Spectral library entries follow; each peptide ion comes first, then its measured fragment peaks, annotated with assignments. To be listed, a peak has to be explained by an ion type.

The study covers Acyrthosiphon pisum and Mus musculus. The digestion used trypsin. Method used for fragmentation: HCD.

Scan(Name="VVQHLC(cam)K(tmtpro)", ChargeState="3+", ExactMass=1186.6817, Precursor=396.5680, mz_values=np.array([110.071, 171.149, 199.144, 223.155, 251.150, 266.125, 305.214, 365.193, 379.209, 431.250, 451.320, 478.278, 486.768, 544.814, 611.350, 724.434, 861.493]), intensity_values=np.array([0.630, 0.544, 0.068, 0.159, 0.175, 0.115, 0.144, 0.258, 0.073, 0.369, 0.370, 0.042, 0.148, 0.077, 1.000, 0.681, 0.110]), label=["H immonium", "a2", "b2", "internal HL-CO", "internal HL", "internal QH", "whole tag", "internal VQH", "internal QHL", "y4^2", "y1", "internal VQHL", "y5-NH3^2", "y6^2", "y2", "y3", "y4"])
Match probability: 0.99

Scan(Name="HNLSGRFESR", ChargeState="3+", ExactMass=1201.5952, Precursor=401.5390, mz_values=np.array([110.071, 112.087, 120.081, 158.092, 175.119, 200.139, 228.134, 235.083, 245.124, 252.109, 262.151, 347.183, 391.194, 395.864, 419.712, 476.254, 524.271, 524.763, 533.275, 538.262, 734.358, 821.390]), intensity_values=np.array([1.000, 0.042, 0.031, 0.031, 0.090, 0.106, 0.024, 0.031, 0.021, 0.061, 0.158, 0.018, 0.029, 0.014, 0.047, 0.098, 0.024, 0.051, 0.276, 0.068, 0.066, 0.151]), label=["H immonium", "R-NH3 immonium", "F immonium", "y1-NH3", "y1", "internal NL-CO", "internal NL", "b2-NH3", "y2-NH3", "b2", "y2", "b3-H2O", "y3", "p-NH3^3", "y7^2", "y8^2", "y9-H2O^2", "y9-NH3^2", "y9^2", "y4", "y6-NH3", "y7-NH3"])
Match probability: 0.99

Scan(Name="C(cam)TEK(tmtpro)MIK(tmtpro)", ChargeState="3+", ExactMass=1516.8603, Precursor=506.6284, mz_values=np.array([234.091, 244.075, 262.086, 305.215, 373.118, 391.128, 403.214, 412.219, 451.320, 564.406, 628.898, 663.400, 695.445]), intensity_values=np.array([0.278, 0.182, 0.201, 0.483, 0.176, 0.114, 0.096, 0.243, 1.000, 0.487, 0.120, 0.125, 0.312]), label=["a2", "b2-H2O", "b2", "whole tag", "b3-H2O", "b3", "b4-H2O^2", "b4^2", "y1", "y2", "y5^2", "internal TEK(tmtpro)", "y3"])
Match probability: 0.99